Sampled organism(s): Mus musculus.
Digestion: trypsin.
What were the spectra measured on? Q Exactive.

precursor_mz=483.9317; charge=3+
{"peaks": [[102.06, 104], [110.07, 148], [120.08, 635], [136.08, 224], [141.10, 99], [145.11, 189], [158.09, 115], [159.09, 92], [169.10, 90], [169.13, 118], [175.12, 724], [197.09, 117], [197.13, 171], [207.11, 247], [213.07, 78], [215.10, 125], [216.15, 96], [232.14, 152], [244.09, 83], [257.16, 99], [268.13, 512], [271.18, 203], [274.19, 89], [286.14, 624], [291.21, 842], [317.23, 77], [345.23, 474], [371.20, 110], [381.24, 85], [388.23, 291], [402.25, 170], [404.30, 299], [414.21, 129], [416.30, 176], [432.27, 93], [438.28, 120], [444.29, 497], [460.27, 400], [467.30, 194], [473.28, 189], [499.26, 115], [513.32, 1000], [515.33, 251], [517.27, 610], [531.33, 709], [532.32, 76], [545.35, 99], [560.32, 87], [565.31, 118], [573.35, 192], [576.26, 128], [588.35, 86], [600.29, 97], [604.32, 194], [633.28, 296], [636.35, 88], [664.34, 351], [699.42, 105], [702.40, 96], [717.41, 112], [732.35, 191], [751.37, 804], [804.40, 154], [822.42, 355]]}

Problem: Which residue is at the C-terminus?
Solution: Arginine [R].

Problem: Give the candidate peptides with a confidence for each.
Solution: (itraq4)-SLVSPASFENVR, probability 0.99

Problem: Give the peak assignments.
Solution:
- b4-H2O, 513.32
- y6, 751.37
- y1, 175.12
- b4, 531.33
- imm. F, 120.08
- y4, 517.27
- b3, 444.29
- b2, 345.23
- y7, 822.42
- y5, 664.34
- y3, 388.23
- cleaved tag, 145.11
- a3, 416.30
- y7-H2O, 804.40
- b1, 232.14
- y1-NH3, 158.09
- y4-H2O, 499.26
- y3-NH3, 371.20
- b6, 699.42
- imm. E, 102.06
- y2-NH3, 257.16
- internal-PA-CO, 141.10
- internal-PA, 169.10
- y2, 274.19
- internal-EN, 244.09
- a2, 317.23

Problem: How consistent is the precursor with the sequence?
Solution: A theoretical m/z of 483.9321 puts the error at -0.9 ppm.

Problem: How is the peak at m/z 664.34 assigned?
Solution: It is y5 at m/z 664.34: the last 5 residues (FENVR), charge 1+.

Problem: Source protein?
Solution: Ras-related C3 botulinum toxin substrate 1 (Rac1, P63001), residues 83 to 94; the same sequence is also encoded elsewhere (other genes: 1).